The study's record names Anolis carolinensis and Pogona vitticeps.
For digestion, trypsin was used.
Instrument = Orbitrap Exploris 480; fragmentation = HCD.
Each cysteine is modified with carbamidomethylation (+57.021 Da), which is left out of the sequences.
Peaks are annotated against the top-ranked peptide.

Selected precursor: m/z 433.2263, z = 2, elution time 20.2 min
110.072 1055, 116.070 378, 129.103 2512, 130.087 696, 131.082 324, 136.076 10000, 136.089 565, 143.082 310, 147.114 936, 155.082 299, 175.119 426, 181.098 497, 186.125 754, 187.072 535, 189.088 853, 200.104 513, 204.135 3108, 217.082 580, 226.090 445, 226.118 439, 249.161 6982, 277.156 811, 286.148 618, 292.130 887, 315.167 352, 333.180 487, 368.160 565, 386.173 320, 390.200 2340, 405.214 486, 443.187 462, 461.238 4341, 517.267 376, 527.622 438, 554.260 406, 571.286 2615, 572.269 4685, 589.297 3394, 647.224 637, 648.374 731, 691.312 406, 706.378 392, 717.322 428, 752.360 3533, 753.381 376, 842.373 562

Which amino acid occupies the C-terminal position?
Lysine (K).

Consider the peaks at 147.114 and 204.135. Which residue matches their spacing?
Subtraction gives 57.021, which matches the residue mass of glycine (G) (57.021).

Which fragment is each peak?
| m/z | ion |
|---|---|
| 129.103 | y1-H2O+ |
| 130.087 | y1-NH3+ |
| 136.076 | immonium Y |
| 147.114 | y1+ |
| 186.125 | y2-H2O+ |
| 187.072 | int GE |
| 200.104 | int QA |
| 204.135 | y2+ |
| 249.161 | a2+ |
| 277.156 | b2+ |
| 286.148 | y6-H2O++ |
| 292.130 | int YQ |
| 315.167 | y3-H2O+ |
| 333.180 | y3+ |
| 390.200 | y4+ |
| 405.214 | b3+ |
| 461.238 | y5+ |
| 571.286 | y6-H2O+ |
| 572.269 | y6-NH3+ |
| 589.297 | y6+ |
| 752.360 | y7+ |

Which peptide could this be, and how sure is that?
LYQAGEGK
Conf.: 99%